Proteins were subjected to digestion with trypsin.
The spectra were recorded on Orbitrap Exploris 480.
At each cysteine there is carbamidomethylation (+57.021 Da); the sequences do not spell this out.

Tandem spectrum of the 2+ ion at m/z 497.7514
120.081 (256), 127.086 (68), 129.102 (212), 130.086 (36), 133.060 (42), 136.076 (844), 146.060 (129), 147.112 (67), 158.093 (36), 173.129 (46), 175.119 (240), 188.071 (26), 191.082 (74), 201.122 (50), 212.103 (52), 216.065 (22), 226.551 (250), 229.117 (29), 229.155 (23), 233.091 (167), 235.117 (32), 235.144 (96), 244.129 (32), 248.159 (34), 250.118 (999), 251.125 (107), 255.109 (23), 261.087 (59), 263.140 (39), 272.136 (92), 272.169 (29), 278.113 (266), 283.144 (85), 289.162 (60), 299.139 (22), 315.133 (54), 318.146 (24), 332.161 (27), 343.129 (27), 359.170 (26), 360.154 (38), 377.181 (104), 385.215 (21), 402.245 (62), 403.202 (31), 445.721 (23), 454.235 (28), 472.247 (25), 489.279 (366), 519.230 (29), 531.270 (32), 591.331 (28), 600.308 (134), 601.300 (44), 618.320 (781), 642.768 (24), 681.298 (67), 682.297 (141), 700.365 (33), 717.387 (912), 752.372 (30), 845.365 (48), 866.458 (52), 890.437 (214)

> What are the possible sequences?
1. NYVESINR	confident

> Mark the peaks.
136.076: Imm-Y, 158.093: y1-NH3, 173.129: internal SI-CO, 175.119: y1, 201.122: internal SI, 229.117: internal VE, 235.144: internal YV-CO, 250.118: a2, 261.087: b2-NH3, 263.140: internal YV, 272.136: y2-NH3, 278.113: b2, 289.162: y2, 359.170: b3-H2O, 360.154: b3-NH3, 377.181: b3, 385.215: y3-NH3, 402.245: y3, 472.247: y4-NH3, 489.279: y4, 600.308: y5-H2O, 618.320: y5, 700.365: y6-NH3, 717.387: y6

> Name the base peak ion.
m/z 250.118 corresponds to a2, i.e. the first 2 residues (NY), charge 1+, minus CO.

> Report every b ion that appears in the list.
b2 and b3.

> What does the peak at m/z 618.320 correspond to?
The peak at m/z 618.320 is y5: the last 5 residues (ESINR), charge 1+.

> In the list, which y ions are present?
y1, y2, y3, y4, y5 and y6.